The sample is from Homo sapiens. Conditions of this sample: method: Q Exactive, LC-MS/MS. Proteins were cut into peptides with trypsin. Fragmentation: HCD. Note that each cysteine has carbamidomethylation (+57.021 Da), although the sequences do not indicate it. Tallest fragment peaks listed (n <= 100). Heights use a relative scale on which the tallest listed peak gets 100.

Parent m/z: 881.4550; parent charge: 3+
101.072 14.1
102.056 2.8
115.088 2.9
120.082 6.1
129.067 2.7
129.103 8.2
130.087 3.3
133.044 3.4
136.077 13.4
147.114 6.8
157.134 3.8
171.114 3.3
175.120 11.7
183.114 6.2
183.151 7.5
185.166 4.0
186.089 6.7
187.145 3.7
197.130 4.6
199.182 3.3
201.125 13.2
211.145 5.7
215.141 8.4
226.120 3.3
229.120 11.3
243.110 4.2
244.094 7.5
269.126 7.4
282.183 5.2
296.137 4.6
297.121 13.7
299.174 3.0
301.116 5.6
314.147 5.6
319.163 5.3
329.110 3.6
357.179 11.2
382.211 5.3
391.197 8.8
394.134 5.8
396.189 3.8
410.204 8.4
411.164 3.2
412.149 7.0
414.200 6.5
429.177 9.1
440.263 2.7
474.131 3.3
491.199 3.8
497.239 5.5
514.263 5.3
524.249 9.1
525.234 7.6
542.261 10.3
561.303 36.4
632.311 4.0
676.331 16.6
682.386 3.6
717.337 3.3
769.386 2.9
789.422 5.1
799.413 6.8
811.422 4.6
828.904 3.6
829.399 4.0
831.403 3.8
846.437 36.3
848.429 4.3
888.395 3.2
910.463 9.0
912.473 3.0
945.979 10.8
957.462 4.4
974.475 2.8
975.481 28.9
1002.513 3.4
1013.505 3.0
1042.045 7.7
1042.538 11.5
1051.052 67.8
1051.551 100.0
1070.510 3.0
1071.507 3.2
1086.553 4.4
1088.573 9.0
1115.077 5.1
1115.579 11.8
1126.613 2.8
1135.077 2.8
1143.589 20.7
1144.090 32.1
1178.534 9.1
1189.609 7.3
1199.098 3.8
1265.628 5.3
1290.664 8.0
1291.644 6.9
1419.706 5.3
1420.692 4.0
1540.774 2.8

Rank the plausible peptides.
{"LDQGGAPLAGTNKETTIQ[+0.9840]GLDGLSER": "almost certain"}

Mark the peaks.
- 101.072: imm Q
- 102.056: imm E
- 129.067: internal GA
- 171.114: internal GL
- 175.120: y(1)
- 183.151: internal PL-CO
- 186.089: internal QG
- 187.145: internal TI-CO
- 197.130: internal TI-H2O
- 201.125: a(2)
- 211.145: internal PL
- 215.141: internal TI
- 226.120: internal GAP
- 229.120: b(2)
- 243.110: internal QGG
- 244.094: internal DQ
- 282.183: internal APL
- 301.116: internal DQG
- 314.147: internal QGGA
- 357.179: b(3)
- 391.197: y(3)
- 396.189: b(4)-H2O
- 414.200: b(4)
- 514.263: a(6)
- 524.249: b(6)-H2O
- 525.234: b(6)-NH3
- 542.261: b(6)
- 561.303: y(5)
- 676.331: y(6)
- 769.386: b(16)-NH3++
- 789.422: y(7)
- 846.437: y(8)
- 910.463: y(17)++
- 945.979: y(18)++
- 957.462: y(9)-H2O
- 975.481: y(9)
- 1042.045: y(20)-H2O++
- 1042.538: y(20)-NH3++
- 1051.052: y(20)++
- 1051.551: y(20)++ 13C
- 1088.573: y(10)
- 1115.077: y(22)++
- 1115.579: y(22)++ 13C
- 1135.077: y(23)-NH3++
- 1143.589: y(23)++
- 1144.090: y(23)++ 13C
- 1189.609: y(11)
- 1199.098: y(24)-NH3++
- 1290.664: y(12)
- 1419.706: y(13)